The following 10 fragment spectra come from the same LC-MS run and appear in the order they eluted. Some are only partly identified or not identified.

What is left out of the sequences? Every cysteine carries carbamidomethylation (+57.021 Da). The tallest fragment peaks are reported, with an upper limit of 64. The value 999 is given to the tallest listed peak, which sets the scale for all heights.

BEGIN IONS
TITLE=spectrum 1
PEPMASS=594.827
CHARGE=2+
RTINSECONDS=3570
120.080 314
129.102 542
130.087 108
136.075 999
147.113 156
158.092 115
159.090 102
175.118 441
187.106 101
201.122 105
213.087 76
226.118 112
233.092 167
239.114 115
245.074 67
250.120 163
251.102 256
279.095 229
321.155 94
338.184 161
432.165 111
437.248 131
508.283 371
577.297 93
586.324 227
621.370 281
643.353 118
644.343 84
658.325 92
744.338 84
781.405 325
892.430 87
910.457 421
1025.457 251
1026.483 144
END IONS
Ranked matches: {"TVHVAKDVYR isolated at M+1": "strong"}
Backbone bonds with an ion: 5 of 9
Peak assignments:
- 175.118: y1+
- 201.122: b2+
- 338.184: b3+
- 437.248: b4+
- 508.283: b5+
- 158.092: y1-NH3+
- 321.155: y2-NH3+
- 136.075: immonium Y

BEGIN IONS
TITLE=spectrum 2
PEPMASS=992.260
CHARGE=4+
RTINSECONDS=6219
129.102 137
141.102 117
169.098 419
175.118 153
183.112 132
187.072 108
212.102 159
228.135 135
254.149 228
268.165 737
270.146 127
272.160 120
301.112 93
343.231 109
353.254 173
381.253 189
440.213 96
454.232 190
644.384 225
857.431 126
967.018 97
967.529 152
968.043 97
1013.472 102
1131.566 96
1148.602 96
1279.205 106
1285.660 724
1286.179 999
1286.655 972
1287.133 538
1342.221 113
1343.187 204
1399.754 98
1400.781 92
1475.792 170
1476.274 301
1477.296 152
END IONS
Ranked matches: {"ISAVNDAGVGEPAVIPNVEIVEKETAPDFELDAELRR isolated at M+3": "weak", "ISAVN[Deamidated]DAGVGEPAVIPNVEIVEKETAPDFELDAELRR isolated at M+2": "very weak"}
Peak assignments, taking the likeliest candidate:
- 175.118: y1+
- 644.384: y5+
- 1148.602: y9+
- 454.232: y11+++
- 1285.660: y22++
- 857.431: y22+++
- 1342.221: y23++
- 1475.792: y26++
- 272.160: b3+
- 1013.472: b11+
- 1131.566: y9-NH3+
- 183.112: b2-H2O+
- 254.149: b3-H2O+
- 228.135: int. AGV
- 268.165: int. PAV
- 270.146: int. TAP
- 301.112: int. NDA
- 440.213: int. PNVE

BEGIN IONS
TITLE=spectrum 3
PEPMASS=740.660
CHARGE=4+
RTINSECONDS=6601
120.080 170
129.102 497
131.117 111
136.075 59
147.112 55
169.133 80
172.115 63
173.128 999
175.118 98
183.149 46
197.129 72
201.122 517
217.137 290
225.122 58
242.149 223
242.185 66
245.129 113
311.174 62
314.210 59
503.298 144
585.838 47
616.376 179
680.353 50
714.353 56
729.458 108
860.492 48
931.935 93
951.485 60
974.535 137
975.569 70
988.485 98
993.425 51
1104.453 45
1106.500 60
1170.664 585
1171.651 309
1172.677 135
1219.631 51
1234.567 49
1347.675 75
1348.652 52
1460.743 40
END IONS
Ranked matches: {"TVLQADSPQHDIEILKPVNMLLSIQR isolated at M+1": "strong"}
Backbone bonds with an ion: 9 of 25
Peak assignments:
- 175.118: y1+
- 503.298: y4+
- 616.376: y5+
- 729.458: y6+
- 860.492: y7+
- 974.535: y8+
- 1170.664: y10+
- 585.838: y10++
- 201.122: b2+
- 314.210: b3+
- 173.128: a2+
- 169.133: int. PV-CO
- 197.129: int. PV
- 217.137: int. ML-CO
- 242.149: int. LQ
- 242.185: int. LK
- 245.129: int. ML

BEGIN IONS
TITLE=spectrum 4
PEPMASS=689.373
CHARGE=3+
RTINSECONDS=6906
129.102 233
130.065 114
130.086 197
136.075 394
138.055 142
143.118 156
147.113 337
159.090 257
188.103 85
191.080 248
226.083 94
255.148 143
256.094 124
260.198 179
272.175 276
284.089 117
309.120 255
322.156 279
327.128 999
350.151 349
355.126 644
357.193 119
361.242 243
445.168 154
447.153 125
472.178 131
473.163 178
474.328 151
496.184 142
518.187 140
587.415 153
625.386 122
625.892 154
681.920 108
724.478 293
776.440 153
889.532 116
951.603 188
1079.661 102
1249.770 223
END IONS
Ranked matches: {"AD[Dehydrated]GEYWLGLQNLHLLTLK": "strong"}
Backbone bonds with an ion: 13 of 17
Peak assignments:
- 147.113: y1+
- 260.198: y2+
- 361.242: y3+
- 474.328: y4+
- 587.415: y5+
- 724.478: y6+
- 951.603: y8+
- 1079.661: y9+
- 1249.770: y11+
- 625.386: y11++
- 681.920: y12++
- 226.083: b3+
- 355.126: b4+
- 518.187: b5+
- 129.102: y1-H2O+
- 130.086: y1-NH3+
- 327.128: a4+
- 284.089: int. D[Dehydrated]GE
- 322.156: int. YW-CO
- 350.151: int. YW
- 357.193: int. WLG
- 447.153: int. D[Dehydrated]GEY
- 136.075: immonium Y
- 159.090: immonium W
- 625.892: y11++ isotope

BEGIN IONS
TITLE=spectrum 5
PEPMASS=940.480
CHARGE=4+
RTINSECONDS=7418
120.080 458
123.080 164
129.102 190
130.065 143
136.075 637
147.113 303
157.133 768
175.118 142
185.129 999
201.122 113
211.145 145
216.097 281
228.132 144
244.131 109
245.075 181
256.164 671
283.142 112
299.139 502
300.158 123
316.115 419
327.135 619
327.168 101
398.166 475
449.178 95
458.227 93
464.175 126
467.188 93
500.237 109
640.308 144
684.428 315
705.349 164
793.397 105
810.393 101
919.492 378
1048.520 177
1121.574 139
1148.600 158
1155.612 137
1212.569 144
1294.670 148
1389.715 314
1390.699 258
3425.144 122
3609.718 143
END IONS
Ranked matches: {"ALALDEAVSQSAQIAEFHDKIEPMLETLENLSSR isolated at M+3": "weak"}
Peak assignments:
- 175.118: y1+
- 705.349: y6+
- 919.492: y8+
- 1048.520: y9+
- 1389.715: y12+
- 185.129: b2+
- 256.164: b3+
- 157.133: a2+
- 316.115: int. DEA
- 120.080: immonium F

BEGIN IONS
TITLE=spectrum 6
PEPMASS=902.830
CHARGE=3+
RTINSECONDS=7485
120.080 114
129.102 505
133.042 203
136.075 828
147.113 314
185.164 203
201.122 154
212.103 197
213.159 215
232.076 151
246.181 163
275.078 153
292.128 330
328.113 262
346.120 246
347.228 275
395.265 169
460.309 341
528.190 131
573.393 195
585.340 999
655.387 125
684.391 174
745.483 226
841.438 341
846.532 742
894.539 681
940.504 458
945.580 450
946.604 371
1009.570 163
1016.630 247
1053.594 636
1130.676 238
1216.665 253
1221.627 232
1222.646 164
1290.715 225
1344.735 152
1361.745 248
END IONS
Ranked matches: {"VKLDQAGEVLYQACNAVTTAILTVK isolated at M+1": "very strong"}
Backbone bonds with an ion: 17 of 24
Peak assignments:
- 147.113: y1+
- 246.181: y2+
- 347.228: y3+
- 460.309: y4+
- 573.393: y5+
- 745.483: y7+
- 846.532: y8+
- 945.580: y9+
- 1016.630: y10+
- 1130.676: y11+
- 1290.715: y12+
- 1361.745: y13+
- 655.387: b6+
- 841.438: b8+
- 940.504: b9+
- 1053.594: b10+
- 1216.665: b11+
- 1344.735: b12+
- 129.102: y1-H2O+
- 1221.627: b23-H2O++
- 185.164: int. VL-CO
- 201.122: int. VT
- 213.159: int. VL
- 232.076: int. AC
- 275.078: int. CN
- 292.128: int. YQ
- 346.120: int. ACN
- 133.042: immonium C(cam)
- 136.075: immonium Y

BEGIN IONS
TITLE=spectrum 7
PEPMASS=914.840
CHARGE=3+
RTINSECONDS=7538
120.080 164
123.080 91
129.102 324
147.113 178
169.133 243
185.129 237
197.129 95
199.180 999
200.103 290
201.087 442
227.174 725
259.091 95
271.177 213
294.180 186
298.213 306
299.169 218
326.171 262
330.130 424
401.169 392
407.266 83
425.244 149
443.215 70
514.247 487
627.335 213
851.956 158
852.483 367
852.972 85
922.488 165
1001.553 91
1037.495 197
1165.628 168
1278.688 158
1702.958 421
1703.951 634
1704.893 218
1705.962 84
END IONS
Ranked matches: {"IIAEEAIAAGVPVEVLKDSLGEELFK isolated at M+2": "strong"}
Backbone bonds with an ion: 11 of 25
Peak assignments:
- 147.113: y1+
- 294.180: y2+
- 407.266: y3+
- 922.488: y8+
- 1037.495: y9+
- 1165.628: y10+
- 1278.688: y11+
- 1702.958: y15+
- 851.956: y15++
- 227.174: b2+
- 298.213: b3+
- 627.335: b6+
- 129.102: y1-H2O+
- 1001.553: b20-NH3++
- 199.180: a2+
- 169.133: int. VP-CO
- 185.129: int. IA
- 197.129: int. VP
- 200.103: int. AAG
- 201.087: int. AE
- 259.091: int. EE
- 326.171: int. PVE
- 330.130: int. AEE
- 401.169: int. AEEA
- 443.215: int. IAEE
- 120.080: immonium F
- 1703.951: y15+ isotope

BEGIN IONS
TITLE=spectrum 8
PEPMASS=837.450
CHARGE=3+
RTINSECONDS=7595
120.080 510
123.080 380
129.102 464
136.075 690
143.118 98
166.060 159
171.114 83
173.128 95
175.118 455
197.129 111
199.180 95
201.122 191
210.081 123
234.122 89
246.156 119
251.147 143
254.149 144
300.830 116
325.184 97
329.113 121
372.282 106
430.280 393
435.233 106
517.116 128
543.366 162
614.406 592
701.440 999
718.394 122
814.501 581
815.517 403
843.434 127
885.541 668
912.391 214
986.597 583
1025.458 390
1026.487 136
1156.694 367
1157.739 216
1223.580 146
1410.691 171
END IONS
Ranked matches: {"IHSTYM[Oxidation]YLAGSIGLTALSALALAR isolated at M+1": "very strong"}
Backbone bonds with an ion: 14 of 23
Peak assignments:
- 175.118: y1+
- 246.156: y2+
- 430.280: y4+
- 543.366: y5+
- 614.406: y6+
- 701.440: y7+
- 814.501: y8+
- 885.541: y9+
- 986.597: y10+
- 1156.694: y12+
- 251.147: b2+
- 912.391: b7+
- 1025.458: b8+
- 1410.691: b13+
- 143.118: int. IG-CO
- 171.114: int. IG
- 173.128: int. SI-CO
- 201.122: int. SI
- 136.075: immonium Y

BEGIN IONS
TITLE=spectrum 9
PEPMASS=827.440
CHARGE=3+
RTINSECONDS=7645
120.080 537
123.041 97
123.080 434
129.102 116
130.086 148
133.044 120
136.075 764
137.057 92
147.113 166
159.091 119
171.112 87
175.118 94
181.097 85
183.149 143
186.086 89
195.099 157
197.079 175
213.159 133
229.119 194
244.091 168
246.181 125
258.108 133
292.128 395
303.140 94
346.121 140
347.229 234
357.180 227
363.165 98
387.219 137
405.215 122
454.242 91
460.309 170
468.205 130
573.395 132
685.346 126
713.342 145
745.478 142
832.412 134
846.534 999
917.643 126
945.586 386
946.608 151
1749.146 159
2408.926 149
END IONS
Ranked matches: {"LDQAGEVLYQACNAVTTAILTVK isolated at M+2": "strong"}
Backbone bonds with an ion: 11 of 22
Peak assignments:
- 147.113: y1+
- 246.181: y2+
- 347.229: y3+
- 460.309: y4+
- 573.395: y5+
- 745.478: y7+
- 846.534: y8+
- 945.586: y9+
- 229.119: b2+
- 357.180: b3+
- 713.342: b7+
- 129.102: y1-H2O+
- 130.086: y1-NH3+
- 468.205: b5-NH3+
- 685.346: a7+
- 171.112: int. AV
- 186.086: int. NA
- 213.159: int. VL
- 244.091: int. DQ
- 258.108: int. AGE
- 292.128: int. YQ
- 346.121: int. ACN
- 363.165: int. YQA
- 405.215: int. LYQ
- 133.044: immonium C(cam)
- 136.075: immonium Y

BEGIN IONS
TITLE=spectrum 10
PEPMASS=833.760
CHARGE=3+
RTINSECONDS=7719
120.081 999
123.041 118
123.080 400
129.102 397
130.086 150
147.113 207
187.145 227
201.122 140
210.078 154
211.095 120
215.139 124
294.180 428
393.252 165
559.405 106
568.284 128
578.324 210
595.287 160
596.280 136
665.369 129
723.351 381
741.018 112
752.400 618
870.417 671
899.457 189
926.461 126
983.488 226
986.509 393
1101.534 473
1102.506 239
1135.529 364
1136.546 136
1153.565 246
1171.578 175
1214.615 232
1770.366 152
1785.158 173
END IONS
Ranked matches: {"SEQHLQFLSTLLDSFSSGQVFK isolated at M+1": "very strong"}
Backbone bonds with an ion: 15 of 21
Peak assignments:
- 147.113: y1+
- 294.180: y2+
- 393.252: y3+
- 578.324: y5+
- 665.369: y6+
- 752.400: y7+
- 899.457: y8+
- 986.509: y9+
- 1101.534: y10+
- 1214.615: y11+
- 595.287: b5+
- 723.351: b6+
- 870.417: b7+
- 983.488: b8+
- 1171.578: b10+
- 129.102: y1-H2O+
- 130.086: y1-NH3+
- 1153.565: b10-H2O+
- 187.145: int. TL-CO
- 215.139: int. TL
- 120.081: immonium F

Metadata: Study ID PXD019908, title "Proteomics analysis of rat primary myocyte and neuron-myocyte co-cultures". The sample comes from Rattus norvegicus. Digestion: trypsin. Spectra were acquired on Q Exactive.